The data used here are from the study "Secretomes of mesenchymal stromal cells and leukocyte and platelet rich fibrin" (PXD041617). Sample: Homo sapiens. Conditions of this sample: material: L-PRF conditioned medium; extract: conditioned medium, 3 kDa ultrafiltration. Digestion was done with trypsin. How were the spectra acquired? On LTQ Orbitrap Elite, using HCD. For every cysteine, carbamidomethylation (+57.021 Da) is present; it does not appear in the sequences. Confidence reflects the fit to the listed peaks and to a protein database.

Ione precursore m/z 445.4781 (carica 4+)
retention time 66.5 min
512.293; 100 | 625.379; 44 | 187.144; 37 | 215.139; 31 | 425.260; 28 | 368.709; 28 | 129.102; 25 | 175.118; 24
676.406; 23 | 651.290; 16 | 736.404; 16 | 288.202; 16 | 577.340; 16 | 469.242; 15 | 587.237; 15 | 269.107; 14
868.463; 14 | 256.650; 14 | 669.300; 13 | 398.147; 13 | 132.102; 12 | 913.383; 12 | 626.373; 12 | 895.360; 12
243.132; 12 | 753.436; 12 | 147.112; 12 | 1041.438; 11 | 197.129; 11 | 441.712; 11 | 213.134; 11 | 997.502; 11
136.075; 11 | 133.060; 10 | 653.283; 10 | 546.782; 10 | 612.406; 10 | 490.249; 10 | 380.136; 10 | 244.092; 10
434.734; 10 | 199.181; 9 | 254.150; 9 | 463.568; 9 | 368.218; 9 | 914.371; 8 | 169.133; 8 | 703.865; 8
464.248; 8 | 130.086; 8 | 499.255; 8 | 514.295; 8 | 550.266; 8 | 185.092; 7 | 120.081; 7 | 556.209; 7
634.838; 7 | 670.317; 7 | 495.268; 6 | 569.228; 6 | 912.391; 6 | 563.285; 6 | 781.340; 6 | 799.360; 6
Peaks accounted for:
175.118,y1
213.134,y3++
215.139,a2
243.132,b2
244.092,int. DQ
256.650,y4++
269.107,int. MH
288.202,y2
368.218,y6-H2O++
368.709,y6-NH3++
380.136,int. EMH-H2O
398.147,int. EMH
425.260,y3
434.734,y7++
469.242,y12+++
490.249,y8-H2O++
495.268,y4-NH3
499.255,y8++
512.293,y4
625.379,y5
634.838,y11++
651.290,b6-H2O
669.300,b6
736.404,y6-NH3
753.436,y6
868.463,y7
997.502,y8
Ranked matches:
1) IEMHGTLEDQLSHLR: confident
Modified residues: none
Elemental formula: C75H123N23O25S
Calculated monoisotopic mass: 1777.8781 Da
Mass error: +2.9 ppm
Explained intensity: 55%
Bonds covered: 12 of 14
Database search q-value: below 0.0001
Species: Homo sapiens
Neutral mass: 1777.883 Da
Residues whose order the peaks leave open: I1-E2, G5-T6